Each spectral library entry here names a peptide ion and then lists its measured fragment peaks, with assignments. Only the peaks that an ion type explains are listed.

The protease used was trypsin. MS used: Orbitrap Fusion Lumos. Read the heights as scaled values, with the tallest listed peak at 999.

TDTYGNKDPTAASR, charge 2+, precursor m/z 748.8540
136.075	57	imm Y
175.118	54	y1
189.086	39	a2
217.081	138	b2
237.122	70	internal-TY-CO
262.151	34	y2
265.118	37	internal-TY
300.119	95	b3-H2O
318.128	121	b3
333.187	38	y3
404.225	38	y4
415.193	39	internal-GNKD
463.180	27	b4-H2O
505.271	23	y5
584.313	34	y6-H2O
602.324	999	y6
689.815	24	y13-NH3 2+
717.349	262	y7
845.445	112	y8
895.379	119	b8
959.482	71	y9
999.485	37	y10-NH3
1016.510	415	y10
1179.576	120	y11
1280.621	223	y12
1496.696	576	precursor
Reliability: 0.99

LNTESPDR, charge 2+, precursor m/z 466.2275
102.054	42	imm E
175.118	277	y1
188.102	32	internal-NT-CO
200.138	82	a2
211.107	156	b2-NH3
213.086	88	internal-PD
216.097	45	internal-NT
228.134	247	b2
329.182	33	b3
370.171	129	y3-NH3
387.198	270	y3
400.678	155	y7-H2O 2+
457.202	81	y4-NH3
474.229	786	y4
585.262	60	y5-H2O
603.272	329	y5
686.308	125	y6-H2O
704.318	999	y6
800.353	109	y7-H2O
801.338	340	y7-NH3
818.363	415	y7
Reliability: 0.99

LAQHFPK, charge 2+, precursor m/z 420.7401
101.071	69	imm Q
110.071	133	imm H
120.081	192	imm F
129.102	329	y1-H2O
130.086	103	y1-NH3
147.113	273	y1
157.133	226	a2
185.128	87	b2
226.154	208	y2-H2O
244.165	999	y2
391.234	163	y3
413.192	105	internal-QHF
484.229	204	internal-AQHF
528.292	83	y4
656.351	70	y5
727.387	262	y6
Reliability: 0.99

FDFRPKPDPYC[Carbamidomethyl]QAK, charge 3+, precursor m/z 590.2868
120.081	362	imm F
129.102	129	y1-H2O
130.086	60	y1-NH3
147.113	126	y1
213.087	93	internal-PD
235.108	83	a2
263.102	63	b2
421.152	56	internal-PYC[Carbamidomethyl]
506.238	142	y4
529.323	153	internal-FRPK
566.271	92	b4
669.304	122	y5
680.348	79	y11 2+
766.354	999	y6
791.419	205	b6
811.397	59	y13 2+
881.383	62	y7
978.430	102	y8
985.488	52	b8-H2O
1003.499	369	b8
1263.616	73	b10
1506.752	355	y12
Reliability: 0.99

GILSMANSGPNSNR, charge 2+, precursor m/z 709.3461
143.118	298	a2
171.113	195	b2
175.119	285	y1
201.123	117	internal-LS
284.196	147	b3
371.228	107	b4
587.286	288	y5
644.310	494	y6
731.342	464	y7
828.358	127	y8-NH3
845.385	748	y8
899.395	170	y9-NH3
916.422	999	y9
1117.469	106	y11-NH3
1134.495	757	y11
1247.577	146	y12
Reliability: 0.99

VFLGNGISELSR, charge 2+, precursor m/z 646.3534
120.081	346	imm F
172.071	22	internal-GN
175.119	73	y1
219.149	589	a2
233.164	96	internal-FL-CO
245.125	20	y2-NH3
247.144	404	b2
261.159	42	internal-FL
262.151	55	y2
285.156	35	internal-LGN
318.182	18	internal-FLG
342.178	21	internal-LGNG
375.234	72	y3
504.277	48	y4
591.308	389	y5
761.413	290	y7
858.424	51	y8-NH3
875.456	240	y8
914.474	36	y9-H2O
915.451	151	y9-NH3
932.477	999	y9
1045.561	526	y10
1192.625	41	y11
Reliability: 0.99